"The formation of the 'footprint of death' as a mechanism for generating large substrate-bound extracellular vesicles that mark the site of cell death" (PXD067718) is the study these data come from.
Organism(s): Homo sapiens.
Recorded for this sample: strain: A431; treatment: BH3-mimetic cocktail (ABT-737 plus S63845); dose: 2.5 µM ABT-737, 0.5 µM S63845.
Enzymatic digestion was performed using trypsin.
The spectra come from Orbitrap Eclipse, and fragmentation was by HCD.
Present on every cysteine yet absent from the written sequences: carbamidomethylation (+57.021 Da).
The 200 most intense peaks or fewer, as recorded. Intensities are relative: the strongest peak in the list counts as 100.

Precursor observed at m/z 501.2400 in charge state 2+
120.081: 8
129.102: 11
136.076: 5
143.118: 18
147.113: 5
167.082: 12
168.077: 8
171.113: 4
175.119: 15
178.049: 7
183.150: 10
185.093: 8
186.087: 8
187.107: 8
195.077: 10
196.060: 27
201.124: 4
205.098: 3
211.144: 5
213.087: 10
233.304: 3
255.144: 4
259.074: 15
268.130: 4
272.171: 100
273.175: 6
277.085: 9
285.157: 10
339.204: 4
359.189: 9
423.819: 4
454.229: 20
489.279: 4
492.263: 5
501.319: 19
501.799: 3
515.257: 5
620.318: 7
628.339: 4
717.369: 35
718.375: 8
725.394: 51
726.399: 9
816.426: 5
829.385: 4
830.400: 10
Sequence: EM(ox)PLQDPR
Match confidence: almost certain
Modified residues: oxidation on M2
Molecular formula: C41H68N12O15S
Monoisotopic mass: 1000.4648 Da
Precursor mass error: +0.7 ppm
Explained intensity: 49%
Protein match: Ubiquinol-cytochrome-c reductase complex assembly factor 3 (UQCC3, Q6UW78)
Protein's organism: Homo sapiens
Residues whose order the peaks leave open: E1-M2, Q5-D6
Ions assigned:
- y2, 272.171
- y6, 725.394
- int(PLQD), 454.229
- y1, 175.119
- b2-H2O, 259.074
- b2-CH4SO, 213.087
- int(PL-CO), 183.150
- b2, 277.085
- y6 M+1, 726.399
- y2 M+1, 273.175
- y4, 515.257
- int(PL), 211.144
- int(PLQ), 339.204
- y5, 628.339
- y2-NH3, 255.144
Further peaks fit a co-eluting peptide: QGVPMNSLR (2+), giving b2 186.087, b3 285.157, y4 489.279, y5 620.318, y6 717.369